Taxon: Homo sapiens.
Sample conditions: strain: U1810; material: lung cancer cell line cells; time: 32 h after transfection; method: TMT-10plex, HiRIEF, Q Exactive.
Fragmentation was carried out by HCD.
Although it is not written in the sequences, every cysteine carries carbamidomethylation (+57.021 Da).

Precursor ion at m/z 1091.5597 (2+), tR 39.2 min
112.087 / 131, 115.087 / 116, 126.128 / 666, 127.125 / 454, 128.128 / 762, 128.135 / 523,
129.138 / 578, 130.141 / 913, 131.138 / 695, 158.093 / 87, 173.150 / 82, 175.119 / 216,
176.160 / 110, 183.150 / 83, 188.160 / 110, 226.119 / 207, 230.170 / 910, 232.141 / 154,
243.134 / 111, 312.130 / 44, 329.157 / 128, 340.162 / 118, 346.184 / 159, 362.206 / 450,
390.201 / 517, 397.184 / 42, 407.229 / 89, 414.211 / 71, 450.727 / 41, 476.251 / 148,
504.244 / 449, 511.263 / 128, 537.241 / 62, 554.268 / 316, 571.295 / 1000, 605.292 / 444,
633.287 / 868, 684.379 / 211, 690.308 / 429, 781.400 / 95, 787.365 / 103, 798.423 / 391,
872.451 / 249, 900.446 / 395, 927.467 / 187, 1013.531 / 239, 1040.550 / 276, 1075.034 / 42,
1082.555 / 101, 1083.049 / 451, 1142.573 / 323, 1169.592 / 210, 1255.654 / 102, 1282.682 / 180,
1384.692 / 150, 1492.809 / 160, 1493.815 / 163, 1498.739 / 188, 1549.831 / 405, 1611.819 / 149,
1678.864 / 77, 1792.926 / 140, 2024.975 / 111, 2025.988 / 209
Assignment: TKCNEGPILELENLPQNGR
Conf.: fairly high, 90%
Modifications: only the fixed ones | Monoisotopic mass: 2181.0848 Da | Organism: Homo sapiens | Order taken from the database: T1-C3, P7-I8, P15-Q16
Peak assignments: 112.087 R-NH3 immonium, 158.093 y1-NH3, 175.119 y1, 232.141 y2, 329.157 y3-NH3, 340.162 PQN internal, 346.184 y3, 397.184 PQNG internal, 554.268 y5-NH3, 571.295 y5, 684.379 y6, 781.400 y7-NH3, 798.423 y7, 927.467 y8, 1040.550 y9, 1082.555 parent-H2O^2, 1083.049 parent-NH3^2, 1169.592 y10, 1255.654 b11, 1282.682 y11, 1384.692 b12, 1492.809 y13, 1493.815 y13 M+1, 1498.739 b13, 1549.831 y14, 1611.819 b14, 1678.864 y15, 1792.926 y16